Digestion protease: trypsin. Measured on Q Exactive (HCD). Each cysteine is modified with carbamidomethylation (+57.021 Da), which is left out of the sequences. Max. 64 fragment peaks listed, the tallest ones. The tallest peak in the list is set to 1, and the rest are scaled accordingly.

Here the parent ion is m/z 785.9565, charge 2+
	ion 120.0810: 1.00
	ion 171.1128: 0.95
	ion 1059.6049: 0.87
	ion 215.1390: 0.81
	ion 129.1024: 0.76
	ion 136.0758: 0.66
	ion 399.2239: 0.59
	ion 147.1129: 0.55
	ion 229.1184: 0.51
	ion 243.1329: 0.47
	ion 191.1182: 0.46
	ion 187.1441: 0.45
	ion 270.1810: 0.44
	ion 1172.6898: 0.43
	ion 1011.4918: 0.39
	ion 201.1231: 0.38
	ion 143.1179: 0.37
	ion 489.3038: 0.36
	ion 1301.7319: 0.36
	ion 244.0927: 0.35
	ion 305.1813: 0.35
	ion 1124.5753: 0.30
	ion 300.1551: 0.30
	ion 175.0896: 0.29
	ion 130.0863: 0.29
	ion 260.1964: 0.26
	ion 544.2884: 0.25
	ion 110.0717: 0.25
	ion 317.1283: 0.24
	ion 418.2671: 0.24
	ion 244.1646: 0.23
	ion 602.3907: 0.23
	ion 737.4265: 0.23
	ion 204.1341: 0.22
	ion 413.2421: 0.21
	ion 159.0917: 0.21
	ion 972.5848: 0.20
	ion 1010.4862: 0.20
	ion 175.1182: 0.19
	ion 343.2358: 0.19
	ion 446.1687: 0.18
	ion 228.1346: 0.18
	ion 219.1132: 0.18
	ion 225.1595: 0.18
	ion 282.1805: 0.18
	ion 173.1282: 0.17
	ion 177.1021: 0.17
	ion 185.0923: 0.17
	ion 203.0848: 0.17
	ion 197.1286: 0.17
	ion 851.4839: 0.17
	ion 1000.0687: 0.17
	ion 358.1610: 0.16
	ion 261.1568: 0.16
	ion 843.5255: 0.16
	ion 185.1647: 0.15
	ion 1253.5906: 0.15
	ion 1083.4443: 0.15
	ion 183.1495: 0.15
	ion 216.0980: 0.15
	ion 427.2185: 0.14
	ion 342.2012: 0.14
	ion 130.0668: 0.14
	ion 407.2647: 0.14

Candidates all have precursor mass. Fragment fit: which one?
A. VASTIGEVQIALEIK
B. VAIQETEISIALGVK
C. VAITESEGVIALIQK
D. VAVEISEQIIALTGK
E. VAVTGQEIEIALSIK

It's D: VAVEISEQIIALTGK.

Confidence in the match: 0.99
Matched peaks: [(171.1128, "b2"), (1059.6049, "y10"), (129.1024, "y1-H2O"), (399.2239, "b4"), (147.1129, "y1"), (270.1810, "b3"), (1172.6898, "y11"), (143.1179, "a2"), (489.3038, "y5"), (1301.7319, "y12"), (305.1813, "y3"), (300.1551, "internal-AVE"), (130.0863, "y1-NH3"), (418.2671, "y4"), (602.3907, "y6"), (204.1341, "y2"), (413.2421, "internal-AVEI"), (843.5255, "y8"), (342.2012, "internal-VEI")]